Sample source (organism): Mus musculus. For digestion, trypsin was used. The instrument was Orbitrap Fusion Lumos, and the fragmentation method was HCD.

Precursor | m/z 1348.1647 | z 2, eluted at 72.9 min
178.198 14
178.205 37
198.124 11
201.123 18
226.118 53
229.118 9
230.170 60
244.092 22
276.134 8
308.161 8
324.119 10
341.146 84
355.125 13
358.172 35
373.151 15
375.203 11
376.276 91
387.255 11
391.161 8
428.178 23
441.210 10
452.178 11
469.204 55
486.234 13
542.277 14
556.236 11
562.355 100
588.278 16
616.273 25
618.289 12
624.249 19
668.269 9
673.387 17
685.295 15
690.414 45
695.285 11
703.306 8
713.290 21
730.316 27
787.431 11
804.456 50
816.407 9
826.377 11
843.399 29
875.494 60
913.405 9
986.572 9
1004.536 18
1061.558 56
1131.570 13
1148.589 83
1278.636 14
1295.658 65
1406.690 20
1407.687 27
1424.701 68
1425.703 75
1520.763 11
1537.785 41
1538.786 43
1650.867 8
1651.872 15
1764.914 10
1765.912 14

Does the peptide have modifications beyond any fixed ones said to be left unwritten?
Yes, the following: a TMT 6/10/11-plex tag on K21.

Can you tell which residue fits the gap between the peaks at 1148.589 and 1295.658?
gap=147.069; residue=phenylalanine (F); residue mass=147.068

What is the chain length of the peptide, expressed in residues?
Residues: 21.

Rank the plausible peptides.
{"DLSPQDQFNLIEFSGEANQWK(tmt)": 0.99}

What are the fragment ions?
198.124 -> int PQ-CO; 201.123 -> a2; 226.118 -> int PQ; 229.118 -> b2; 230.170 -> cleaved tag; 244.092 -> int QD; 276.134 -> int QF; 341.146 -> int PQD; 375.203 -> int FNL; 376.276 -> y1; 391.161 -> int DQF; 428.178 -> int SPQD; 469.204 -> int PQDQ; 562.355 -> y2; 616.273 -> int PQDQF; 673.387 -> y3-NH3; 690.414 -> y3; 730.316 -> int PQDQFN; 787.431 -> y4-NH3; 804.456 -> y4; 875.494 -> y5; 913.405 -> b8-H2O; 1004.536 -> y6; 1061.558 -> y7; 1131.570 -> y8-NH3; 1148.589 -> y8; 1278.636 -> y9-NH3; 1295.658 -> y9; 1406.690 -> y10-H2O; 1407.687 -> y10-NH3; 1424.701 -> y10; 1425.703 -> y10 M+1; 1520.763 -> y11-NH3; 1537.785 -> y11; 1538.786 -> y11 M+1; 1650.867 -> y12; 1651.872 -> y12 M+1; 1764.914 -> y13; 1765.912 -> y13 M+1

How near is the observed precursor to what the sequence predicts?
Using the theoretical m/z of 1348.1637, one obtains an error of +0.7 ppm.

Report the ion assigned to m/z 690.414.
The peak at m/z 690.414 belongs to y3, i.e. the last 3 residues (QWK), charge 1+.